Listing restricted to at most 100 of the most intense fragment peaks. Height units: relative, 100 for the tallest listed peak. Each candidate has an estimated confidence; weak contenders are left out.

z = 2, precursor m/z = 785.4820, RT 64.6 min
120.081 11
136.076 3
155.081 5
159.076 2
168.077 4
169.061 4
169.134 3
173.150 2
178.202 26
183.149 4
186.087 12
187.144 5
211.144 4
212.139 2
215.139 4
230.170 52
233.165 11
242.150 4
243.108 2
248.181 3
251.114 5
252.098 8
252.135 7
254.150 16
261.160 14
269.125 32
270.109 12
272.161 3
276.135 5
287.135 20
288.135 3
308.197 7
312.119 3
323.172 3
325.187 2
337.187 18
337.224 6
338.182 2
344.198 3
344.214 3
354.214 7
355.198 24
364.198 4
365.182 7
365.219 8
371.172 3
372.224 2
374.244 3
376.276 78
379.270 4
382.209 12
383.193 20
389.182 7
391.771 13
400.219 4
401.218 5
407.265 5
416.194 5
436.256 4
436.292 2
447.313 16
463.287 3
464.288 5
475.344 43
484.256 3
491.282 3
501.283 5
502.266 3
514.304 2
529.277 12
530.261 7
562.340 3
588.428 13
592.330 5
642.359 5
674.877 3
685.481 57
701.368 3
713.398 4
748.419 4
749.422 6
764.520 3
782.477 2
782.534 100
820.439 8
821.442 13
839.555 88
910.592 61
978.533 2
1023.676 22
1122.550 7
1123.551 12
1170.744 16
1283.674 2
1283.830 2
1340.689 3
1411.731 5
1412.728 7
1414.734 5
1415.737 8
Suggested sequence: QGTIFLAGPPLVK[+229.1629], 99%
Mods: a TMT 6/10/11-plex tag on K13; Precursor mass error: +0.1 ppm; Share of listed intensity explained: 71%; Bond coverage: 11 of 12; Source protein: Methylcrotonoyl-CoA carboxylase beta chain, mitochondrial (Mccc2, Q3ULD5); Taxon: Mus musculus; Precursor neutral mass: 1568.949 Da
Peak identities: 376.276: y1 | 475.344: y2 | 588.428: y3 | 685.481: y4 | 782.534: y5 | 839.555: y6 | 910.592: y7 | 1023.676: y8 | 1170.744: y9 | 1283.830: y10 | 186.087: b2 | 287.135: b3 | 400.219: b4 | 168.077: b2-H2O | 169.061: b2-NH3 | 269.125: b3-H2O | 270.109: b3-NH3 | 382.209: b4-H2O | 383.193: b4-NH3 | 529.277: b5-H2O | 530.261: b5-NH3 | 642.359: b6-H2O | 713.398: b7-H2O | 372.224: a4 | 155.081: int GP | 159.076: int GT | 183.149: int PL-CO | 187.144: int TI-CO | 211.144: int PL | 215.139: int TI | 233.165: int IF-CO | 242.150: int LAG | 252.135: int GPP | 254.150: int GTI-H2O | 261.160: int IF | 272.161: int GTI | 308.197: int PPL | 323.172: int AGPP | 365.219: int GPPL | 374.244: int IFL | 407.265: int PPLV | 120.081: imm(F) | 230.170: cleaved tag

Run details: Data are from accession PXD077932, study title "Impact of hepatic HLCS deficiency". This one is from Mus musculus. Experimental condition: run type: fraction series; material: liver; genotype: Hlcs floxed; time: 24 h fasted; tmt mix: eGFP-injected control and iCre-injected Hlcs liver knockout; fraction: 8. The proteins were cleaved with trypsin. Instrument and fragmentation method: Orbitrap Fusion Lumos, HCD.